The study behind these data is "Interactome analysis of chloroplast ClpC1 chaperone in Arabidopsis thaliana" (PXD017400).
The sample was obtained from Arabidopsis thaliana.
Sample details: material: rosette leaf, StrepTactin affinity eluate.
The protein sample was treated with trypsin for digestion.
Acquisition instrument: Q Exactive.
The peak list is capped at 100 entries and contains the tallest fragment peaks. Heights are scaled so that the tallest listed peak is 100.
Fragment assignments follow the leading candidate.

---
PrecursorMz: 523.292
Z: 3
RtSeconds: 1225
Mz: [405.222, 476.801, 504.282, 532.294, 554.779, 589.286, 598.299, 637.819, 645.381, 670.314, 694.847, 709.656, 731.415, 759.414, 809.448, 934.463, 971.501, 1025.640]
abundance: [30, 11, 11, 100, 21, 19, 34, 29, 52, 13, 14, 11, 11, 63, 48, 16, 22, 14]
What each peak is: 809.448: y7, 405.222: y7++, 532.294: b4, 645.381: b5, 759.414: b6, 971.501: b8, 554.779: b9++, 598.299: b10++, 589.286: b10-H2O++
ID: RVFEINPDHSIIK
Confidence in the match: almost certain
Formula: C71H114N20O20
Monoisotopic mass: 1566.8518 Da
Matched intensity: 75%
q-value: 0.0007
Observed mass: 1566.854 Da
Residues the ladder does not order: R1-E4, P7-D8, I11-K13